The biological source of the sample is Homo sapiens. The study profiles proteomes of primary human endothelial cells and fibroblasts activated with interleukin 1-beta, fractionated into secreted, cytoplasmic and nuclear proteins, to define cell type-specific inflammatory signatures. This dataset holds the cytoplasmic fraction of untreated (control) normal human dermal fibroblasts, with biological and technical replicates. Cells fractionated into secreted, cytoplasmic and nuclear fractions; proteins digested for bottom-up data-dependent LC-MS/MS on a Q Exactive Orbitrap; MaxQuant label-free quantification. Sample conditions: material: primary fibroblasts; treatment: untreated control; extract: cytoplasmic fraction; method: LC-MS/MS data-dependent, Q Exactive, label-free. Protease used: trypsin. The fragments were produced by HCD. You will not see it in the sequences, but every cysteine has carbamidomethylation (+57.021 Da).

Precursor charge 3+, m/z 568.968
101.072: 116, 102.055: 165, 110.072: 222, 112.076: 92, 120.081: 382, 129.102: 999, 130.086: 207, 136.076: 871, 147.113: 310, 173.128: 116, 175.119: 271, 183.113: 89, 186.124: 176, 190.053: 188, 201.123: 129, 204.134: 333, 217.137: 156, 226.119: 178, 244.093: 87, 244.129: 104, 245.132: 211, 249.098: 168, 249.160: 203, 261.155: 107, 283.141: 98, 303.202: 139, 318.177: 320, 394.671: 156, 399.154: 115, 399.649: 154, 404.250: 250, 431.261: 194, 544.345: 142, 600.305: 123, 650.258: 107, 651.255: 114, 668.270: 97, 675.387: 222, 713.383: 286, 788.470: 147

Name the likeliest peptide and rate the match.
* KDQVELVENM(+15.99)VTVGK (prob. 0.99)

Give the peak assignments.
immonium Q = 101.072; immonium E = 102.055; y1-H2O = 129.102; y1-NH3 = 130.086; y1 = 147.113; y2-H2O = 186.124; y2 = 204.134; b2-H2O = 226.119; b2 = 244.129; y3 = 303.202; y4 = 404.250; b5 = 600.305; b6 = 713.383
Likely co-fragmented peptide: QHSNSNM(+15.99)VIMLIGNK/3 at m/z 567.95, with y2 = 261.155; y3 = 318.177; y4 = 431.261; y5 = 544.345; b6 = 668.270; y6 = 675.387; y7 = 788.470